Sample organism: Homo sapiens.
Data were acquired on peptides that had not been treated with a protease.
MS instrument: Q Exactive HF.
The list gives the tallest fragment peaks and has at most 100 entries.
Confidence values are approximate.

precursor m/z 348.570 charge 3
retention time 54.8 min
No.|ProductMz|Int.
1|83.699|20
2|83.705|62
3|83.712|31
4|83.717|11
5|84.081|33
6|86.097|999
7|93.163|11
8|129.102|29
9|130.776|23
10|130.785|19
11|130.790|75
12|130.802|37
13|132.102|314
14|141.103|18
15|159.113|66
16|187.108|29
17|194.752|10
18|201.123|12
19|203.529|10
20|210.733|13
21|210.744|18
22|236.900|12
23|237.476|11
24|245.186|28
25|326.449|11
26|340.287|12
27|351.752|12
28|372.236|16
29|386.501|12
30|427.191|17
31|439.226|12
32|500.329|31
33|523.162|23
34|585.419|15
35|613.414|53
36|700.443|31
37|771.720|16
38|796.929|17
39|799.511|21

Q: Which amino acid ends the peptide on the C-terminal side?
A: Leucine or isoleucine (L/I).

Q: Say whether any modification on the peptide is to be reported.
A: None.

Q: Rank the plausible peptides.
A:
1. RSKKLSVLI, 99%

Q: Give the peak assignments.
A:
imm. K-NH3 84.081
imm. L/I 86.097
y1 132.102
int(SV-CO) 159.113
int(SV) 187.108
int(LS) 201.123
y2 245.186
b3 372.236
b4 500.329
a5 585.419
b5 613.414
b6 700.443
b7 799.511

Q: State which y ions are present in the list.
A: y1 and y2.

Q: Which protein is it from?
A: Structural maintenance of chromosomes protein 4 (SMC4, Q9NTJ3), residues 138 to 146.

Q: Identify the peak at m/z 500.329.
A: That peak, m/z 500.329, is b4: the first 4 residues (RSKK), charge 1+.